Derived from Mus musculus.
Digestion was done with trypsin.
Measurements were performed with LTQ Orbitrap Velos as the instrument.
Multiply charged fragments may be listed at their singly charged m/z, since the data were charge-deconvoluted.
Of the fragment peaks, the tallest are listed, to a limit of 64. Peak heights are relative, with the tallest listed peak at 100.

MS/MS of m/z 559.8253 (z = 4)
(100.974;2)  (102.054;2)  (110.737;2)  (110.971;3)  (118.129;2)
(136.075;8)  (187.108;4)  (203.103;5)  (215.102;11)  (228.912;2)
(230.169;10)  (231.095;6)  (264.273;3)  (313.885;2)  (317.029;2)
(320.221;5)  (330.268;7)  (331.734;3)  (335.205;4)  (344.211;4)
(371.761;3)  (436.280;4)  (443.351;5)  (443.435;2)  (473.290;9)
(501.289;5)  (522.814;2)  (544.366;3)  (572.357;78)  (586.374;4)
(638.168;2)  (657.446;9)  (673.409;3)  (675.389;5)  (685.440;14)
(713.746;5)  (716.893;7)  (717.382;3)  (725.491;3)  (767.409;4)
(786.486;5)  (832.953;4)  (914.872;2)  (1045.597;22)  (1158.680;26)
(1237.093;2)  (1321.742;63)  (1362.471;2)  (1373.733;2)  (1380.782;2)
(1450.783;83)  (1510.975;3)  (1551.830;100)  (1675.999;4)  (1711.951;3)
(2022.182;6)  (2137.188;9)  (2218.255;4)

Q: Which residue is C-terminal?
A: Lysine, i.e. K.

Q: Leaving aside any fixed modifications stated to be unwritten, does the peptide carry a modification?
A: Yes, this peptide carries a TMT 6/10/11-plex tag on K3, propionamide on C9 and a TMT 6/10/11-plex tag on K14.

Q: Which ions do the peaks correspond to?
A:
- immonium E, 102.054
- immonium Y, 136.075
- a2, 187.108
- internal-TE-CO, 203.103
- b2, 215.102
- tag ion, 230.169
- internal-TE, 231.095
- y4++, 371.761
- y5++, 436.280
- internal-DK[TMT6plex], 473.290
- a3, 544.366
- b3, 572.357
- internal-DK[TMT6plex]I, 586.374
- a4, 657.446
- b4, 685.440
- y9-H2O++, 716.893
- y9-NH3++, 717.382
- y10-H2O++, 767.409
- b5, 786.486
- y11++, 832.953
- y6, 1045.597
- y7, 1158.680
- y8, 1321.742
- y9, 1450.783
- y10, 1551.830
- y12, 2022.182
- y13, 2137.188

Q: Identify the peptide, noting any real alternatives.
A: VDK[TMT6plex]ITEYLC[Propionamide]EPLRK[TMT6plex] - very strong, 99%

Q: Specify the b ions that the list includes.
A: b2, b3, b4 and b5.

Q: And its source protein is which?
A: AP-1 complex subunit beta-1 (Ap1b1, O35643), residues 115 to 128 (not unique: other genes encoding it, 1).